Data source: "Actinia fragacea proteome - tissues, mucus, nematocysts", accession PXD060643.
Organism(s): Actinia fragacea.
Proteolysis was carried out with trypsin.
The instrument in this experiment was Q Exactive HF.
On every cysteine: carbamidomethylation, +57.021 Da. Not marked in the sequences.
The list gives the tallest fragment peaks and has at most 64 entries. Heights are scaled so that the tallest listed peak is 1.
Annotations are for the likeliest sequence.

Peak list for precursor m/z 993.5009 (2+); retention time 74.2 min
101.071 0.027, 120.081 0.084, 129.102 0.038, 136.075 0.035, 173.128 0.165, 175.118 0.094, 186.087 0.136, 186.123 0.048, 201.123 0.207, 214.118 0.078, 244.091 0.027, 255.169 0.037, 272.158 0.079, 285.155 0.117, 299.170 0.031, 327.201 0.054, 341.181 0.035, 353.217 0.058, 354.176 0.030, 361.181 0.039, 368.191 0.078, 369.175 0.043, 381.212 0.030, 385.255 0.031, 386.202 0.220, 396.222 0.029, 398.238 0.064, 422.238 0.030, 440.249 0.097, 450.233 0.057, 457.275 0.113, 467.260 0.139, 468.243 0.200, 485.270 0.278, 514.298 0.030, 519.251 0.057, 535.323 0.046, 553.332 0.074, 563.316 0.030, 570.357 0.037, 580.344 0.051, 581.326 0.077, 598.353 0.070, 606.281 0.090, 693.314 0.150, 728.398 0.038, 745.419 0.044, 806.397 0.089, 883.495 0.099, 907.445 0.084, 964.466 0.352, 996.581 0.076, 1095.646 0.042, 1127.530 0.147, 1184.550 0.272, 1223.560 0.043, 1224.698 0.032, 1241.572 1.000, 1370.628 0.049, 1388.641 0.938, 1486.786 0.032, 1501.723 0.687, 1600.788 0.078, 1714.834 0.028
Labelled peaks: y1 = 175.12, y3 = 361.18, y5 = 519.25, y6 = 606.28, y7 = 693.31, y8 = 806.40, y9 = 907.45, y10 = 964.47, y11 = 1127.53, y12 = 1184.55, y13 = 1241.57, y14 = 1388.64, y15 = 1501.72, y16 = 1600.79, y17 = 1714.83, b2 = 201.12, b3 = 272.16, b4 = 386.20, b5 = 485.27, b6 = 598.35, b7 = 745.42, y13-H2O = 1223.56, y14-H2O = 1370.63, b4-H2O = 368.19, b4-NH3 = 369.18, b5-H2O = 467.26, b5-NH3 = 468.24, b6-H2O = 580.34, b6-NH3 = 581.33, b7-NH3 = 728.40, a2 = 173.13, a5 = 457.28, a6 = 570.36, internal-AN = 186.09, internal-NV-CO = 186.12, internal-NV = 214.12, internal-ANV = 285.16, internal-LAN = 299.17, internal-NVL = 327.20, internal-LANV = 398.24, imm F = 120.08, imm Y = 136.08
Plausible peptides:
- SLANVLFGGYGTLSSGTGER 99%
Chemical formula: C86H136N24O30; Intensity explained: 87%; Bond coverage: 16 of 19; Protein: NAD(P) transhydrogenase, mitochondrial (LOC116305171, A0A6P8IV90); Measured neutral mass: 1984.987 Da; Residues whose order the peaks leave open: S1-L2, G16-T17, G18-E19